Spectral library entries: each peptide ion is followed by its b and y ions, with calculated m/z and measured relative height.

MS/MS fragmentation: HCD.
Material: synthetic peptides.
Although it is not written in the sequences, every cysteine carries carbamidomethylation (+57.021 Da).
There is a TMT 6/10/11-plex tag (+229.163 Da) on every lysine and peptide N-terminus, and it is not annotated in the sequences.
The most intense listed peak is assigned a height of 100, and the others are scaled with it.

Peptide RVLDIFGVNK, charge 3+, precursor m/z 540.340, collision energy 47
193.639/12% b1++
243.174/5% b2++
299.716/5% b3++
357.229/100% b4++
376.276/17% y1
386.271/8% b1
413.771/4% b5++
485.340/3% b2
487.305/2% b6++
490.319/29% y2
515.816/3% b7++
589.387/4% y3
598.424/4% b3
646.409/11% y4
713.451/24% b4
793.477/3% y5
826.535/2% b5
973.603/1% b6
1030.625/2% b7

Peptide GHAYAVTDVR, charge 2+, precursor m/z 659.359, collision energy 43
175.119/32% y1
274.187/100% y2
287.192/15% b1
365.198/10% b5++
424.251/20% b2
495.288/21% b3
658.351/14% b4
729.388/15% b5
823.431/3% y7
828.457/2% b6
894.468/3% y8
1044.531/7% b8

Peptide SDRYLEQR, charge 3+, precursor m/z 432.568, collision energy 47
175.119/100% y1
294.669/54% b3++
303.178/74% y2
317.202/19% b1
376.200/14% b4++
432.229/74% b2
432.738/11% y6++
490.251/3% y7++
497.264/4% b6++
545.304/27% y4
588.330/3% b3
708.367/20% y5

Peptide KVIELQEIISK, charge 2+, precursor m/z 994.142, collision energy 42
376.276/38% y1
463.308/52% y2
521.357/12% b5++
576.392/28% y3
585.387/32% b6++
587.428/100% b1
649.908/30% b7++
686.497/47% b2
689.476/14% y4
706.450/2% b8++
799.581/27% b3
818.518/8% y5
928.623/49% b4
946.577/5% y6
1041.707/21% b5
1059.661/7% y7
1169.766/22% b6
1188.704/4% y8
1298.808/27% b7
1301.788/3% y9
1400.856/2% y10
1411.892/9% b8
1524.977/3% b9

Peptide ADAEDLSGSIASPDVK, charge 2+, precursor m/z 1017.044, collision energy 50
301.207/26% b1
376.276/25% y1
416.234/100% b2
475.344/22% y2
487.271/19% b3
590.371/2% y3
616.314/17% b4
687.424/4% y4
731.341/52% b5
774.456/1% y5
844.425/5% b6
931.457/4% b7
988.478/3% b8
1075.510/2% b9

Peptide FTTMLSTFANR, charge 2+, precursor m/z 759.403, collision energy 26
175.119/78% y1
289.162/7% y2
377.239/81% b1
478.286/39% b2
507.267/9% y4
579.334/24% b3
608.315/11% y5
695.347/26% y6
710.374/39% b4
808.431/43% y7
823.459/39% b5
910.491/22% b6
939.472/31% y8
1011.538/26% b7
1040.519/43% y9
1141.567/100% y10
1158.607/20% b8
1229.644/35% b9
1343.687/41% b10

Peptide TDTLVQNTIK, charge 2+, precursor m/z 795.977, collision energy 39
331.218/22% b1
376.276/100% y1
446.245/99% b2
489.360/29% y2
547.292/64% b3
590.407/21% y3
660.377/77% b4
704.450/23% y4
759.445/44% b5
832.509/22% y5
887.504/20% b6
931.577/13% y6
1001.547/11% b7
1044.661/3% y7
1102.594/7% b8
1145.709/7% y8
1215.678/3% b9
1260.736/4% y9